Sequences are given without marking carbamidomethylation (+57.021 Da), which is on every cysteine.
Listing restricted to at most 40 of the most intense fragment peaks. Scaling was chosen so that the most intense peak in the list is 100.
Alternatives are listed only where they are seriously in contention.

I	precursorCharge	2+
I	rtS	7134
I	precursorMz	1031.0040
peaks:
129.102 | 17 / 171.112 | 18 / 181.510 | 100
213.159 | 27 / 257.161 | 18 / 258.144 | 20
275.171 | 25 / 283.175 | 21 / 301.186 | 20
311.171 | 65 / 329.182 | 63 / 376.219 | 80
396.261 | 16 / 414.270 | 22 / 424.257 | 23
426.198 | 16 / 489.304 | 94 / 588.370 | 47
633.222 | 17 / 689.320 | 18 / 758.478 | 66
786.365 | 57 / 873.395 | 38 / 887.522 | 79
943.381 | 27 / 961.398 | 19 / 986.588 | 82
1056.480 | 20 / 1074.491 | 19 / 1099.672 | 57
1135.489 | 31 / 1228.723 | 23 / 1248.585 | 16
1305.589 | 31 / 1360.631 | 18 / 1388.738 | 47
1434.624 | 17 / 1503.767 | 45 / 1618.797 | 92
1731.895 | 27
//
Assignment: IVLSDVEGLFDSPPGSDDAK, 0.90
Modified residues: none
Calculated mass: 2059.9950 Da
Precursor mass error: -0.7 ppm
Intensity explained: 16%
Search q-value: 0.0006
Measured neutral mass: 2059.993 Da
Termini: one end was not made by the enzyme
Order not fixed by the main ion series: I1-V2, L3-V6, F10-D11, P14-K20
Peak annotations:
- y1-H2O, 129.102
- b2, 213.159
- y7, 689.320
- y8, 786.365
- y9, 873.395
- y11, 1135.489
- y12, 1248.585
- y13, 1305.589
- y14, 1434.624

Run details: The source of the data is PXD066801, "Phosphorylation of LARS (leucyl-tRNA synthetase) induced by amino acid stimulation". The material is from Homo sapiens. The protein sample was treated with trypsin for digestion. MS/MS acquired on Orbitrap Eclipse.